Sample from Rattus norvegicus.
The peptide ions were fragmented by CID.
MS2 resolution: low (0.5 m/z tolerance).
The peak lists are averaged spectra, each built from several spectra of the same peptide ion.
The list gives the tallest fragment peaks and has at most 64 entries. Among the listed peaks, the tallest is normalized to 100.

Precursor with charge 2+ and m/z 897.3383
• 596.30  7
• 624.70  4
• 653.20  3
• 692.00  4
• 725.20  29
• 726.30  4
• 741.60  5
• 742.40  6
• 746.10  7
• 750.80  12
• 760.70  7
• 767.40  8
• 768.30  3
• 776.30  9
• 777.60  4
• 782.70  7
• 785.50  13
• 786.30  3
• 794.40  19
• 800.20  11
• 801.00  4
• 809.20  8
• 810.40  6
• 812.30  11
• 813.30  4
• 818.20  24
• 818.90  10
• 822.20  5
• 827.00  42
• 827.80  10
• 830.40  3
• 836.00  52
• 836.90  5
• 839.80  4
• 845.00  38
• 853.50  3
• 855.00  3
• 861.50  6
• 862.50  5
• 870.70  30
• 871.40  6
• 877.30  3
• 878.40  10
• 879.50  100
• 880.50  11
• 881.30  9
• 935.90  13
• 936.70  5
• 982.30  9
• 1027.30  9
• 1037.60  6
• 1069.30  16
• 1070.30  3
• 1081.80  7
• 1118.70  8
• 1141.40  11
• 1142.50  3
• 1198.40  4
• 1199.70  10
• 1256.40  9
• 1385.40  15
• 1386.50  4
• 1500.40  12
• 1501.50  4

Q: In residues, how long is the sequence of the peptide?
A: The peptide has 16 residues.

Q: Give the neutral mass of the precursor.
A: 1792.662 Da, i.e. (m/z − 1.00728) × 2.

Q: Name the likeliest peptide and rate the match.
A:
#1 DSHQQESTNNDEDSTS	confident

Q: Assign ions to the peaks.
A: 596.30 (b(5)) | 653.20 (y(6)) | 725.20 (b(6)) | 726.30 (b(6) iso1) | 750.80 (b(13)++) | 794.40 (b(14)++ or b(7)-H2O) | 812.30 (b(7)) | 813.30 (b(7) iso1) | 839.80 (y(15)++) | 845.00 (b(15)++) | 982.30 (y(9)) | 1027.30 (b(9)) | 1069.30 (y(10)) | 1070.30 (y(10) iso1) | 1141.40 (b(10)) | 1142.50 (b(10) iso1) | 1198.40 (y(11)) | 1256.40 (b(11)) | 1385.40 (b(12)) | 1386.50 (b(12) iso1) | 1500.40 (b(13)) | 1501.50 (b(13) iso1)

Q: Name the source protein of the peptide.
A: Proenkephalin-A (Penk, P04094), residues 170 to 185.